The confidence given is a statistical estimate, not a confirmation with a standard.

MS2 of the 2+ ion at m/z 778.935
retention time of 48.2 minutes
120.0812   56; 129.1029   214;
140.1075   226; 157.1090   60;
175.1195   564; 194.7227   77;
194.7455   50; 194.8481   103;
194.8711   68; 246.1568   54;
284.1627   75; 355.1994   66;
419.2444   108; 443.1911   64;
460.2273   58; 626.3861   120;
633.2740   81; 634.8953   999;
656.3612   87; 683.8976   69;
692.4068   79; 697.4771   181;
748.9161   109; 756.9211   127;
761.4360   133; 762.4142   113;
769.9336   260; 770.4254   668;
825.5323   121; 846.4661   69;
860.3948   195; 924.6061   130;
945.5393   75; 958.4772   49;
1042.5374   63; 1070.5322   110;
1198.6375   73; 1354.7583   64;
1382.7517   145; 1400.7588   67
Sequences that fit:
  [Acetyl]-MDTSRVQPIKLAR, 0.99
PTMs: acetylation on the N-terminus | Chemical formula: C66H117N21O20S | Share of listed intensity explained: 68% | Bond coverage: 9 of 12 | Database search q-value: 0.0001 | Protein: Small ribosomal subunit protein eS28 (RPS28, P62857) | Taxon: Homo sapiens | Measured neutral mass: 1555.855 Da | Residues the ladder does not order: T3-R5, P8-I9
Identified fragments:
ion	m/z
y1-H2O	157.1090
y1	175.1195
y2	246.1568
y11-NH3++	626.3861
b5	633.2740
y11++	634.8953
b11++	656.3612
y12-NH3++	683.8976
y12++	692.4068
y6	697.4771
precursor-H2O++	769.9336
precursor-NH3++	770.4254
y7	825.5323
b7	860.3948
y8	924.6061
a9	1042.5374
b9	1070.5322
b10	1198.6375
a12	1354.7583
b12	1382.7517

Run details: Sample species: Homo sapiens. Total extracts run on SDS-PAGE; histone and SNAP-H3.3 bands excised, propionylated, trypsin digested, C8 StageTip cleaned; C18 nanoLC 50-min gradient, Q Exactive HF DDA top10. Sample conditions: strain: U2OS; material: cells (histone gel bands from total extract). Digested with trypsin. Acquisition details: instrument Q Exactive HF, fragmentation HCD.